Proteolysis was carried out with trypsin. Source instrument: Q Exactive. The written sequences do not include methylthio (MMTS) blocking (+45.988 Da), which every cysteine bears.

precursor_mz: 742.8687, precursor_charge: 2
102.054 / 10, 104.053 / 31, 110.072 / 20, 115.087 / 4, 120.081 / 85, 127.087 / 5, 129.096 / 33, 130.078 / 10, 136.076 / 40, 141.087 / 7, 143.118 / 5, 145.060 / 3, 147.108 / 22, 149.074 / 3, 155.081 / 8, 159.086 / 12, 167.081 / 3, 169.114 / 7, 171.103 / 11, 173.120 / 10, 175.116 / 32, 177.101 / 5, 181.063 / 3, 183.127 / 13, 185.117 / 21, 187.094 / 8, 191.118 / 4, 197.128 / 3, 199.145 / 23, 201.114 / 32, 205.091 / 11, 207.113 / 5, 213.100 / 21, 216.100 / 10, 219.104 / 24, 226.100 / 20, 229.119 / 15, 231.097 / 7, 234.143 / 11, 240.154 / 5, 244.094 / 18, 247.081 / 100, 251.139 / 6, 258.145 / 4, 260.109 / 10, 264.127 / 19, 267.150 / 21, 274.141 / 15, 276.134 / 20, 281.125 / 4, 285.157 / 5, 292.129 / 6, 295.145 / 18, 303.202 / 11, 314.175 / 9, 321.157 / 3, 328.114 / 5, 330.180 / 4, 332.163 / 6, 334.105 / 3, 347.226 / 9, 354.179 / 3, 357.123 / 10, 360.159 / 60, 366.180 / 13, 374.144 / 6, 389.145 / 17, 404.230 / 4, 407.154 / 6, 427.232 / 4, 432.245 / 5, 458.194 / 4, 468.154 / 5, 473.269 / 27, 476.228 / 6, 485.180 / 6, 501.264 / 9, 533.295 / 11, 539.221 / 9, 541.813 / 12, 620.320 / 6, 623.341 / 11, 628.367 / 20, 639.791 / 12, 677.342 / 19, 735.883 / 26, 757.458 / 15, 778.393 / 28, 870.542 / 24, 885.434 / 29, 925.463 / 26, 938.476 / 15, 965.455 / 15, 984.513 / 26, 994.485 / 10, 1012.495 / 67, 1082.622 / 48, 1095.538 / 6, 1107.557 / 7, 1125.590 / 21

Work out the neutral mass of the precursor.
By the relation M = (m/z − 1.00728) × 2, M is 1483.723 Da.

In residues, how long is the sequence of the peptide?
Peptide length = 14 residues.

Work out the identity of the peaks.
120.081,imm. F
1012.495,y10+
360.159,b3+
104.053,imm. M
778.393,y8+
925.463,y9+
677.342,y7+
303.202,y3+
533.295,y5+
102.054,imm. E
994.485,y10-H2O+
332.163,a3+
620.320,y6+
432.245,y4+

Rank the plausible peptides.
MDLLSFTGSTEVGK (confidence 99%)

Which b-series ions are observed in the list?
b3.